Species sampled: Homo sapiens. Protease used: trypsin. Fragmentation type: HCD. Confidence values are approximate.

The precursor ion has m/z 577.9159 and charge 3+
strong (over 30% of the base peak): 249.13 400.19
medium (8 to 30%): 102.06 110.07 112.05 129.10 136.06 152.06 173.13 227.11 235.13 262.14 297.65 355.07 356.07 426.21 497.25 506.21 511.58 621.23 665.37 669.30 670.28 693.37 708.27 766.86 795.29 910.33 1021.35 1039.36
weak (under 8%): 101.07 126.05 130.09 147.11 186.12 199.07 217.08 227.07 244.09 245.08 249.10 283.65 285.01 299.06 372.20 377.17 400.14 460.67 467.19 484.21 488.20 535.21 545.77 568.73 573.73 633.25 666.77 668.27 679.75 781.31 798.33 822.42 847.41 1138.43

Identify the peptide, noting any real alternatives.
RENPPVEDSSDEDDK
P(correct): 0.99

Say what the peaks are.
147.11 [y1] | 262.14 [y2] | 377.17 [y3] | 506.21 [y4] | 621.23 [y5] | 708.27 [y6] | 795.29 [y7] | 910.33 [y8] | 1039.36 [y9] | 1138.43 [y10] | 666.77 [y12 2+] | 400.19 [b3] | 497.25 [b4] | 249.13 [b4 2+] | 297.65 [b5 2+] | 693.37 [b6] | 822.42 [b7] | 129.10 [y1-H2O] | 130.09 [y1-NH3] | 488.20 [y4-H2O] | 1021.35 [y9-H2O] | 372.20 [a3] | 665.37 [a6] | 217.08 [ED-CO internal] | 227.07 [ED-H2O internal] | 244.09 [EN internal] | 245.08 [ED internal] | 102.06 [imm E]